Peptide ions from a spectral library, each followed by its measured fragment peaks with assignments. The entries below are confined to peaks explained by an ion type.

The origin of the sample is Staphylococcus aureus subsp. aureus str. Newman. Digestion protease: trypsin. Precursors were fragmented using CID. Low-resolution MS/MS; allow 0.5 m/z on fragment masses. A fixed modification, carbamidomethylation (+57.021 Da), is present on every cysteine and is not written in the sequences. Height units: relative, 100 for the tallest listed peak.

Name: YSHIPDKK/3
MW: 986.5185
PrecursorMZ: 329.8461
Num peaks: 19
136.04 22 immonium Y
138.11 7 y2^2
147.11 7 y1
235.18 19 y4-H2O^2
244.14 28 y4^2
251.15 16 b2 or b4^2
275.21 16 y2
300.58 11 y5^2
323.79 80 precursor-H2O^3
357.19 23 b6^2
369.29 23 y6^2
388.16 46 b3
403.80 32 y7-H2O^2
412.73 100 y7^2
421.42 20 b7^2
469.31 13 y4-H2O
487.36 37 y4
501.24 12 b4
713.44 6 b6
ID confidence: secure

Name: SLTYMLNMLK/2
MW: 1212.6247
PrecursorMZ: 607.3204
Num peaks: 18
201.13 3 b2
302.15 5 b3
391.33 3 y3
447.26 5 b4-H2O
498.32 14 y8-H2O^2
505.28 11 y4
507.26 18 y8^2
563.77 3 y9^2
578.26 5 b5-H2O
598.36 100 precursor-H2O^2
618.39 9 y5
691.36 4 b6-H2O
709.34 4 b6
749.43 18 y6
912.55 19 y7
926.48 21 a8
1013.57 34 y8
1067.54 3 b9
ID confidence: secure

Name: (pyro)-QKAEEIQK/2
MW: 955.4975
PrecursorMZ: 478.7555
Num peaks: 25
222.13 18 b2-H2O
240.10 37 b2
257.14 8 y2-H2O
258.10 11 y2-NH3
275.31 12 y2
293.24 10 b3-H2O
311.23 16 b3
388.29 27 y3
422.17 20 b4-H2O
440.20 30 b4
441.29 8 b4+i
469.84 95 precursor-H2O^2
517.31 62 y4
518.39 6 y4+i
551.27 12 b5-H2O
569.42 11 b5
646.40 44 y5
664.48 7 b6-H2O
682.37 18 b6
699.41 6 y6-H2O
717.41 100 y6
718.43 14 y6+i
793.53 7 b7-NH3
810.45 28 b7
811.52 12 b7+i
ID confidence: secure